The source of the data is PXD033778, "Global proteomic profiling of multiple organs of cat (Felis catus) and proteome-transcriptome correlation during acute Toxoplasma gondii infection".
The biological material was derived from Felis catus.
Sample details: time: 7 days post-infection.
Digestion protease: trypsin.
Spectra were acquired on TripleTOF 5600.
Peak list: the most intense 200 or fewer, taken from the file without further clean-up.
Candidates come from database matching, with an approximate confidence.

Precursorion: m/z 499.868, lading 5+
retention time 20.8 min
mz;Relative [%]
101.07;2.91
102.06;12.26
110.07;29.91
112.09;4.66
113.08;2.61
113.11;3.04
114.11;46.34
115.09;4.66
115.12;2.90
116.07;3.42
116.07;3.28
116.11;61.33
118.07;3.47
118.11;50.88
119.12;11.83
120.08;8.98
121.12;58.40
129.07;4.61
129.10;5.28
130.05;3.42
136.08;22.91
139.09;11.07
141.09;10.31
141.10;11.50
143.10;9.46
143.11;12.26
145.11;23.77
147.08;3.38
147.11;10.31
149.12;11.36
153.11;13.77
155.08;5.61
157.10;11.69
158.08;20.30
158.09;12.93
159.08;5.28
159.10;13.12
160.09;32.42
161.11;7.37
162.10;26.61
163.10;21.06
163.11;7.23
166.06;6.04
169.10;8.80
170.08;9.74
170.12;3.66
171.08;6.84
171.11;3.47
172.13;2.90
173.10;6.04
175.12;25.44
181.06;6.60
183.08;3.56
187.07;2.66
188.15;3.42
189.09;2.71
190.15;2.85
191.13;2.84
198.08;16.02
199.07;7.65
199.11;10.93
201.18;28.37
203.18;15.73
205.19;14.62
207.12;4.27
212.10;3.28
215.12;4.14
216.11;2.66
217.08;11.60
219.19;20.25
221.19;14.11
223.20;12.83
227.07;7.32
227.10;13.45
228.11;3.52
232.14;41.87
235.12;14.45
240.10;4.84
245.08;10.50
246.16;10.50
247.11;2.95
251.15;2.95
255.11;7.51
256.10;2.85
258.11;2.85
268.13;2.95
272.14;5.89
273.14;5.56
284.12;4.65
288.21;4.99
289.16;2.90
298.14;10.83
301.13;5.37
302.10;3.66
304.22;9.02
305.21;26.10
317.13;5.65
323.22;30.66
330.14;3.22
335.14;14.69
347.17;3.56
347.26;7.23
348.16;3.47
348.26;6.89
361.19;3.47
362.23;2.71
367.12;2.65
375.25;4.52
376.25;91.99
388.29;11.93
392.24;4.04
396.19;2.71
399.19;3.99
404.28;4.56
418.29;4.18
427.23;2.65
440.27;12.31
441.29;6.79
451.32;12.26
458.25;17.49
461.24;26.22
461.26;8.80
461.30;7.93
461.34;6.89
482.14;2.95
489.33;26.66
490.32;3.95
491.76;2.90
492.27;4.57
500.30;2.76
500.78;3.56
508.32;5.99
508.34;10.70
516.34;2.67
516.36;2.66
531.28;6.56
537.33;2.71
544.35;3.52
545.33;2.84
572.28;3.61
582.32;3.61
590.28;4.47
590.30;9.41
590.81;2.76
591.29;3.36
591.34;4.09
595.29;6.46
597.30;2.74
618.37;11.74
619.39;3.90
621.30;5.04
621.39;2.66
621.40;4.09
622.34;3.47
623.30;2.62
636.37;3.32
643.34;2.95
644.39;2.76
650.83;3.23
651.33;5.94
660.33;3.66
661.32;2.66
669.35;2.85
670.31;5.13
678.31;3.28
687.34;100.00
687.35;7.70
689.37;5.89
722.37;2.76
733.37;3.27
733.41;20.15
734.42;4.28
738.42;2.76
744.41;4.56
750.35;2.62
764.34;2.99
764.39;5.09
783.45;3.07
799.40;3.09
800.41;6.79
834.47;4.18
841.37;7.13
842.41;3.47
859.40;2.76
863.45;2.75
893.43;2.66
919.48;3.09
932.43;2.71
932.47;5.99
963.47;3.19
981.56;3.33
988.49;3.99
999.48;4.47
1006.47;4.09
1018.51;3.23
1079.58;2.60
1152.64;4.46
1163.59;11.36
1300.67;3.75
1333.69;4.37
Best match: (itraq8)-AIEDEGSEQK(itraq8)IPEATNR
Probability correct: 99%
Close rivals: none in contention
PTMs: an iTRAQ 8-plex tag on the N-terminus and an iTRAQ 8-plex tag on K10
Explained intensity: 32%
Backbone bonds with an ion: 11 of 16
Organism: Felis catus
Observed mass: 2494.304 Da
Peaks accounted for:
101.07	Q immonium
113.11	reporter
114.11	reporter
115.12	reporter
116.11	reporter
118.11	reporter
119.12	reporter
158.09	y1-NH3
175.12	y1
272.14	y2-NH3
289.16	y2
298.14	internal PEA
302.10	internal DEG
305.21	tag ion
348.26	a1
376.25	b1
399.19	internal PEAT
461.24	y4
461.34	a2
489.33	b2
572.28	y5-H2O
590.30	y5
618.37	b3
670.31	y6-NH3
687.34	y6
733.41	b4
800.41	y7
919.48	b6
988.49	b7-H2O